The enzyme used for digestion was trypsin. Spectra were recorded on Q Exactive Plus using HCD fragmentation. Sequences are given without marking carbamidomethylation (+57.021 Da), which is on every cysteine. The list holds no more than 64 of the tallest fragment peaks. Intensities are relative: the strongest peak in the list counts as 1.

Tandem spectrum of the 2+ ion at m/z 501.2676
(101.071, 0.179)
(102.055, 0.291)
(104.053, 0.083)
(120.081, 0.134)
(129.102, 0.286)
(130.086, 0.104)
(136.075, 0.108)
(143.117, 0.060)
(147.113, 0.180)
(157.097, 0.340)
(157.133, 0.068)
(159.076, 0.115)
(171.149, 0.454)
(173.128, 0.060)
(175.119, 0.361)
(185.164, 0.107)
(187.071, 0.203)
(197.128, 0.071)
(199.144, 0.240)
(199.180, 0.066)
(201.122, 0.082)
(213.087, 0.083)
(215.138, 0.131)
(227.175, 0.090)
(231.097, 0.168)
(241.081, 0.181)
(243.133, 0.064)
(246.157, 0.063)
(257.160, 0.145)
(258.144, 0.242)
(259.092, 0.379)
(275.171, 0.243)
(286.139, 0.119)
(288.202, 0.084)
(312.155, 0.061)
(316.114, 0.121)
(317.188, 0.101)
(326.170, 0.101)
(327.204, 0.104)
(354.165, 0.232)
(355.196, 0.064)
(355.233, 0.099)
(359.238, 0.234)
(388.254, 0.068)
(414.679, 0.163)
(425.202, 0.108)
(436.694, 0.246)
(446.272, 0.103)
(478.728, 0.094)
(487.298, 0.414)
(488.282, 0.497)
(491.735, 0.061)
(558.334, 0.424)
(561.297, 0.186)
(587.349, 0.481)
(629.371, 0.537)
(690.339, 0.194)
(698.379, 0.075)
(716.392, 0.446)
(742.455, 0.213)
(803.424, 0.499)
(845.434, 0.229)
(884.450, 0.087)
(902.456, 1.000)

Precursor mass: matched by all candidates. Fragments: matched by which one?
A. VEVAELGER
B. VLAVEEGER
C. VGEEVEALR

C

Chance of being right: 99%
Annotation: y1+ at 175.119; y2+ at 288.202; y3+ at 359.238; y4+ at 488.282; y5+ at 587.349; y6+ at 716.392; y7+ at 845.434; y8+ at 902.456; b2+ at 157.097; b3+ at 286.139; y6-H2O+ at 698.379; y8-H2O+ at 884.450; a2+ at 129.102; a3+ at 258.144; int GEE at 316.114; immonium E at 102.055